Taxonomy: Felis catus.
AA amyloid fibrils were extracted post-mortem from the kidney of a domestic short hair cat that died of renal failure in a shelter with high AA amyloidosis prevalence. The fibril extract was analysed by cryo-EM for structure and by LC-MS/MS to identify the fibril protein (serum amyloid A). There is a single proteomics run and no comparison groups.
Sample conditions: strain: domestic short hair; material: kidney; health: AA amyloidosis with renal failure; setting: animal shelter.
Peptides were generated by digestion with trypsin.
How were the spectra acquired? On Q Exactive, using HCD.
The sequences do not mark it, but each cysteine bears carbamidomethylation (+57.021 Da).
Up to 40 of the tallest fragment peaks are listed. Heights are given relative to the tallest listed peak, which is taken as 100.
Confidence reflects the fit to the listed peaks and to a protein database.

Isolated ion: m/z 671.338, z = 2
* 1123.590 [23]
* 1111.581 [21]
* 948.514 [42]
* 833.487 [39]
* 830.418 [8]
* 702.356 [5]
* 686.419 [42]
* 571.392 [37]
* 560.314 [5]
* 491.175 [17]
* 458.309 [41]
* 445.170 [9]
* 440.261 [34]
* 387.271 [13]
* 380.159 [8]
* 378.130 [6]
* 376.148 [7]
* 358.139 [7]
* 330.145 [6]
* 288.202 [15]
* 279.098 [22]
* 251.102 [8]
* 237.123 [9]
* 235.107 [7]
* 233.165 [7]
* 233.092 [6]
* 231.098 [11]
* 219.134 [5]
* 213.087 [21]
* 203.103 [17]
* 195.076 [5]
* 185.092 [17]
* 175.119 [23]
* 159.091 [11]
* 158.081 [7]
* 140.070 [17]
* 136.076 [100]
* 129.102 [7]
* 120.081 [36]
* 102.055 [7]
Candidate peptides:
1) ETYDFDIAVIR (secure)
Molecular formula: C61H92N14O20; Calculated mass: 1340.6612 Da; Cleavages seen: 9 of 10; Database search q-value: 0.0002; Source protein: Coagulation factor X (F10, A0ABI7Y8P5); Organism: Felis catus; Measured neutral mass: 1340.661 Da; Order not fixed by the main ion series: E1-T2
Assignments: a1 at 102.055 | Imm-F at 120.081 | Imm-Y at 136.076 | y1 at 175.119 | a2 at 203.103 | b2-H2O at 213.087 | b2 at 231.098 | internal YD-CO at 251.102 | internal YD at 279.098 | y2 at 288.202 | b3-H2O at 376.148 | internal DFD at 378.130 | y3 at 387.271 | y4 at 458.309 | b4-H2O at 491.175 | y5 at 571.392 | y6 at 686.419 | y7 at 833.487 | y8 at 948.514 | y9 at 1111.581